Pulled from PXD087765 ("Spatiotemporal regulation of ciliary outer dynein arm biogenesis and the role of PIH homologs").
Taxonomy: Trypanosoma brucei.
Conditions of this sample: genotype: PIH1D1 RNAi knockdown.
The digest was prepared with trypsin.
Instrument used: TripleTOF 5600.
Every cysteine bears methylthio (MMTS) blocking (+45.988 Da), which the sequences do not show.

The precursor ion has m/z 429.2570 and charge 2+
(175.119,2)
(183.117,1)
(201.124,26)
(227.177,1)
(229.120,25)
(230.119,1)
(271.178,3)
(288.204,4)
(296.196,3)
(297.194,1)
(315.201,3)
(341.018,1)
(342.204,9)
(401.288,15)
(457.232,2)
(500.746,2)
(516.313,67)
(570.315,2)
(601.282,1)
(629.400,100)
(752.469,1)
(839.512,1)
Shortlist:
- DLIDILR (prob. 99%)
Theoretical neutral mass: 856.5018 Da | Precursor error: -2.8 ppm | Explained intensity: 95% | Bond coverage: 5 of 6 | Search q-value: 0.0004 | Source protein: Probable eukaryotic initiation factor 4A (Tb08.29O9.160, Q580H2) | Protein's organism: Trypanosoma brucei | Observed mass: 856.499 Da | Order taken from the database: D1-L2
Ion assignments: y1 (175.119), y2 (288.204), y3 (401.288), y4 (516.313), y5 (629.400), y5^2 (315.201), b2 (229.120), b3 (342.204), b4 (457.232), b5 (570.315), y2-NH3 (271.178), a2 (201.124), int LI (227.177), b2 isotope (230.119)